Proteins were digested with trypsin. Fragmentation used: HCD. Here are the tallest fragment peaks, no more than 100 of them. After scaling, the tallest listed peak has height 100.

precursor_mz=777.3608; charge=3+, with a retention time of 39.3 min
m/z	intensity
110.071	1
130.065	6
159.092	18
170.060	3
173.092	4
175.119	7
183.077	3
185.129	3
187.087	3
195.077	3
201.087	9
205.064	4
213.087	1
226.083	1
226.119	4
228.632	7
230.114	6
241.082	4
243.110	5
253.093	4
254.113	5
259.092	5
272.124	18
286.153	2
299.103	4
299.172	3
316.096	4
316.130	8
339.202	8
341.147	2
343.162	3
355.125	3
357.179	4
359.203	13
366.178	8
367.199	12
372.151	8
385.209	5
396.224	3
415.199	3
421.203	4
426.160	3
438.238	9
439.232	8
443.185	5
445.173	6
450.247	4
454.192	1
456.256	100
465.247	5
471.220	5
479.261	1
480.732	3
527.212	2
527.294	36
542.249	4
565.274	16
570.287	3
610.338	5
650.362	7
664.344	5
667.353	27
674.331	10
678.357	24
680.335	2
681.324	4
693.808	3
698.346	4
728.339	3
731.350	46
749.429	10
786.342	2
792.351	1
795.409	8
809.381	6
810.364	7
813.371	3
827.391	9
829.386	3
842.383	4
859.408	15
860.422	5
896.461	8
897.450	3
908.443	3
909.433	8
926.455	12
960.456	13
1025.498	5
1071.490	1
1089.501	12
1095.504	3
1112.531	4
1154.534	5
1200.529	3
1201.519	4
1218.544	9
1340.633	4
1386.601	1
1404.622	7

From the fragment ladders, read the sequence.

The precursor, m/z 777.3608 with charge state 3+, has neutral mass 2329.061 Da.

Here is the y series, read from the C-terminus and starting from water plus a proton (19.018):
y1 175.119: +156.101 = R
y3 359.203: +184.084 = a gap that may be P + S (this step gives no order)
y4 456.256: +97.053 = P
y5 527.294: +71.038 = A
y6 674.331: +147.037 = M(+15.99)
y7 731.350: +57.019 = G
y8 859.408: +128.058 = Q
y9 960.456: +101.048 = T
y10 1089.501: +129.045 = E
y11 1218.544: +129.043 = E
y12 1404.622: +186.078 = W
From the final y ion to the whole peptide (MH+): 925.45 = residues not identified by this step

Series: b; read from: N-terminus; start: a proton (1.007):
b2 201.087: +200.080 = a gap that may be A + E (this step gives no order)
b3 272.124: +71.037 = A
b4 385.209: +113.085 = L/I
b6 570.287: +185.078 = a gap that may be A + N, or G + Q (this step gives no order)
b7 698.346: +128.059 = Q
b8 827.391: +129.045 = E
b9 926.455: +99.064 = V
b10 1112.531: +186.076 = W

Combined: {200.080}AL{185.078}QEVWEETQGM(+15.99)AP{184.084}R. These steps give only the mass of each gap. L = Leu or Ile.

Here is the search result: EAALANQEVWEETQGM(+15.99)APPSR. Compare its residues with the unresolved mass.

200.080 Da is EA, whose residues add up to 200.080.
185.078 Da is AN, whose residues add up to 185.080.
184.084 Da is PS, whose residues add up to 184.085.
The whole peptide comes to 2329.064 Da, against 2329.061 measured.

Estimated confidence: 99%
Assigned peaks:
ion	m/z
W immonium	159.092
a2	173.092
y1	175.119
b2-H2O	183.077
int. AL	185.129
b2	201.087
int. GM(+15.99)	205.064
y4^2	228.632
int. TQ	230.114
int. EE-H2O	241.082
int. NQ	243.110
b3-H2O	254.113
int. EE	259.092
b3	272.124
int. VW	286.153
int. LAN	299.172
int. WE	316.130
int. QEV	357.179
y3	359.203
y7^2	366.178
b4-H2O	367.199
int. NQE	372.151
b4	385.209
int. EVW	415.199
y8-H2O^2	421.203
b5-H2O	438.238
y4-NH3	439.232
int. ANQE	443.185
int. WEE	445.173
y4	456.256
int. NQEV	471.220
y9^2	480.732
y5	527.294
b6	570.287
y7-CH4SO	667.353
y6	674.331
b7-H2O	680.335
b7-NH3	681.324
y12-H2O^2	693.808
b7	698.346
y7	731.350
y8-CH4SO	795.409
b8-H2O	809.381
b8-NH3	810.364
b8	827.391
y8-NH3	842.383
y8	859.408
y9-CH4SO	896.461
b9-H2O	908.443
b9-NH3	909.433
b9	926.455
y9	960.456
y10-CH4SO	1025.498
y10-H2O	1071.490
y10	1089.501
b10-NH3	1095.504
b10	1112.531
y11-H2O	1200.529
y11-NH3	1201.519
y11	1218.544
y12-H2O	1386.601
y12	1404.622